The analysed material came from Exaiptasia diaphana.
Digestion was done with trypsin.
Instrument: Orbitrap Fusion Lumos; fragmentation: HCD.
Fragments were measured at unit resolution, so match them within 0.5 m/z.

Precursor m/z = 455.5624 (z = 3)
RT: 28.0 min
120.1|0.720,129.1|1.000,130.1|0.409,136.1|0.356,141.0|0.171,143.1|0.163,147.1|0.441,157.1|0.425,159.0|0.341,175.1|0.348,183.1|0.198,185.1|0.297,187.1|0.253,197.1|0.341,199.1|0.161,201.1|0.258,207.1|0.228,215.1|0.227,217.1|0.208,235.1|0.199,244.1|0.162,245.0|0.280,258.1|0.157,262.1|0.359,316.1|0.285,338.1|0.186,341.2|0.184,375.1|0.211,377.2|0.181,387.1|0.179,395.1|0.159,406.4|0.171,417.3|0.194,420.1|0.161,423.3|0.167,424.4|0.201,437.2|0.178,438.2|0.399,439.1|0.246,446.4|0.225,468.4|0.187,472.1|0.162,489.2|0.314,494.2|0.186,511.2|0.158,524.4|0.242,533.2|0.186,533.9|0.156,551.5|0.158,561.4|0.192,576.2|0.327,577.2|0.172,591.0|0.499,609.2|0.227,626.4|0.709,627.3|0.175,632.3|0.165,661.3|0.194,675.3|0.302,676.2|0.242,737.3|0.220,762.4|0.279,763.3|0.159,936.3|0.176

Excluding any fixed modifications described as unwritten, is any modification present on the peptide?
None to report.

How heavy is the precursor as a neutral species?
Multiplying (m/z − 1.00728) by 3 gives a neutral mass of 1363.665 Da.

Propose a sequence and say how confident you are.
1. LADEAQKDAFEK [very strong, 99%]

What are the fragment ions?
147.1: y1, 423.3: y3, 494.2: y4, 609.2: y5, 737.3: y6, 936.3: y8, 533.2: y9^2+, 591.0: y10^2+, 626.4: y11^2+, 185.1: b2, 129.1: y1-H2O, 258.1: y2-H2O, 157.1: a2, 472.1: b9^2+ or a5, 120.1: F immonium

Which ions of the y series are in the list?
y1, y3, y4, y5, y6, y8, y9, y10 and y11.

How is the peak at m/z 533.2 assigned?
You are looking at y9^2+ at m/z 533.2, which corresponds to the last 9 residues (EAQKDAFEK), charge 2+.

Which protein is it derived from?
Uncharacterized protein (A0A913WWE5), residues 729 to 740.